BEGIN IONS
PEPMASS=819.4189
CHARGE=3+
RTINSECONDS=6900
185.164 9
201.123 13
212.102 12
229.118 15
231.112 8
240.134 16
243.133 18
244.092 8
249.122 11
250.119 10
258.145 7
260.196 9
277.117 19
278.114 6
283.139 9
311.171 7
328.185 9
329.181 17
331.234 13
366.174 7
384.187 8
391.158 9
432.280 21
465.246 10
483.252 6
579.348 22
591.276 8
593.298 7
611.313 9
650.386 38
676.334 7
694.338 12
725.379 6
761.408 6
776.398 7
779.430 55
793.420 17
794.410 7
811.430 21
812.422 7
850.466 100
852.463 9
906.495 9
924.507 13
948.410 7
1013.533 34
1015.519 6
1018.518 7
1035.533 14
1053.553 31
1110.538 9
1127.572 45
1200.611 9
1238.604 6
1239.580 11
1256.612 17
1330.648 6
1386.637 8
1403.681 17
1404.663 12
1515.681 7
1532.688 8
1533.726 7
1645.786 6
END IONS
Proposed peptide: EKAPNATVLEFENYAEAFTALK (confidence 99%)
Elemental formula: C112H170N26O36
Mass error: +3.2 ppm
Share of listed intensity explained: 81%
Backbone bonds with an ion: 17 of 21
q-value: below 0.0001
Organism: Bacillus atrophaeus
Precursor neutral mass: 2455.235 Da
Annotation:
- 201.123: int. TV
- 212.102: int. PN
- 231.112: int. FT-H2O
- 240.134: b2-H2O
- 243.133: int. LE
- 244.092: int. EN
- 249.122: int. FT
- 250.119: int. NY-CO
- 258.145: b2
- 260.196: y2
- 277.117: int. EF
- 278.114: int. NY
- 283.139: int. APN
- 311.171: b3-H2O
- 329.181: b3
- 331.234: y3
- 384.187: int. PNAT
- 391.158: int. FEN
- 432.280: y4
- 483.252: int. PNATV
- 579.348: y5
- 593.298: b6-H2O
- 611.313: b6
- 650.386: y6
- 776.398: y21^3
- 779.430: y7
- 793.420: b8-H2O
- 794.410: b8-NH3
- 811.430: b8
- 850.466: y8
- 906.495: b9-H2O
- 924.507: b9
- 1013.533: y9
- 1035.533: b10-H2O
- 1053.553: b10
- 1110.538: y10-NH3
- 1127.572: y10
- 1200.611: b11
- 1238.604: y11-H2O
- 1239.580: y11-NH3
- 1256.612: y11
- 1403.681: y12
- 1515.681: y13-NH3

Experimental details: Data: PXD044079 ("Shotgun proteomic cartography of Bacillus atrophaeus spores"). The sample material stems from Bacillus atrophaeus ATCC 9372. Sample details: strain: ATCC 9372; material: spores; extract: SDS-PAGE single band, trypsin digest. Enzyme: trypsin. For these measurements the instrument was Q Exactive HF.